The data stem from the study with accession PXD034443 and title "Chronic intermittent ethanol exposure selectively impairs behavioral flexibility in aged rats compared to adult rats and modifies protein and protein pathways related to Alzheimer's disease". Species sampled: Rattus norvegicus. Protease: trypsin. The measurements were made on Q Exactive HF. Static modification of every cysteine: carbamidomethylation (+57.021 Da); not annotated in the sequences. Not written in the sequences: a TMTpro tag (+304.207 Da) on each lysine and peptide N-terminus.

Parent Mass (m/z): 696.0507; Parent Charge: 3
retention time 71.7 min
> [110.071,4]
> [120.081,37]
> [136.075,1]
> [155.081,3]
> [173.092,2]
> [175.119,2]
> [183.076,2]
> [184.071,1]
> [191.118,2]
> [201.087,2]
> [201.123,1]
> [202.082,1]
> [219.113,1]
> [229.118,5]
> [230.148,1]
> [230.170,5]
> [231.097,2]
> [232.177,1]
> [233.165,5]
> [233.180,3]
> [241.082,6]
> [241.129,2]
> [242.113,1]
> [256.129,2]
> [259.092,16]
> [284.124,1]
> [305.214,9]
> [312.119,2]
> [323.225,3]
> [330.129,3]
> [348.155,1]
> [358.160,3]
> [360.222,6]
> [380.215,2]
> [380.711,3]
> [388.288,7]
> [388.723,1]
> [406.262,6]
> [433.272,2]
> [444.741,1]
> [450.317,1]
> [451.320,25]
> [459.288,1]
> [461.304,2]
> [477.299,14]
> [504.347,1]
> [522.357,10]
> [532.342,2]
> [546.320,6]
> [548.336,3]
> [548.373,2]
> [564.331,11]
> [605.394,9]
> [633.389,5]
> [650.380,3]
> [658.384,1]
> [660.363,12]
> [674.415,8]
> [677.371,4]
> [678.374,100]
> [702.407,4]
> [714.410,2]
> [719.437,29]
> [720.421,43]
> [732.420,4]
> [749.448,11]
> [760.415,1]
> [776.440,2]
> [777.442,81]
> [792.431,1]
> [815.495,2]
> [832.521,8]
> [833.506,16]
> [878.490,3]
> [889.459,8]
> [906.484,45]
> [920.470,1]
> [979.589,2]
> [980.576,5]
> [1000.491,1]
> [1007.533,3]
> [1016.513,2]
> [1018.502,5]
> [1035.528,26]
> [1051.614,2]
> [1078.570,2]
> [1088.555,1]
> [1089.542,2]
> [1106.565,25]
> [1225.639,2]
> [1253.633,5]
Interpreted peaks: [(120.081, "imm. F"), (155.081, "int(TA-H2O)"), (173.092, "int(TA)"), (183.076, "int(EA-H2O)"), (184.071, "int(SN-H2O)"), (191.118, "int(AF-CO)"), (201.087, "int(EA)"), (201.123, "int(VE-CO)"), (202.082, "int(SN)"), (219.113, "int(AF)"), (229.118, "int(VE)"), (231.097, "int(EE-CO)"), (241.082, "int(EE-H2O)"), (259.092, "int(EE)"), (305.214, "cleaved tag"), (312.119, "int(EEA-H2O)"), (330.129, "int(EEA)"), (348.155, "int(EAF)"), (358.160, "int(VEE)"), (406.262, "b1"), (451.320, "y1"), (459.288, "b2-H2O"), (477.299, "b2"), (504.347, "y2-H2O"), (522.357, "y2"), (546.320, "b3-H2O"), (564.331, "b3"), (605.394, "y3-H2O"), (650.380, "a4"), (660.363, "b4-H2O"), (678.374, "b4"), (702.407, "y4-H2O"), (720.421, "y4"), (749.448, "a5"), (760.415, "b5-NH3"), (777.442, "b5"), (815.495, "y5-H2O"), (833.506, "y5"), (878.490, "a6"), (889.459, "b6-NH3"), (906.484, "b6"), (980.576, "y6"), (1007.533, "a7"), (1018.502, "b7-NH3"), (1035.528, "b7"), (1051.614, "y7"), (1078.570, "a8"), (1088.555, "b8-H2O"), (1089.542, "b8-NH3"), (1106.565, "b8"), (1225.639, "a9"), (1253.633, "b9")]
Call: TASNVEEAFIN[Ammonia-loss]TAK
Conf.: fair, 75%
Could also be: none close
Neutral mass: 2085.130 Da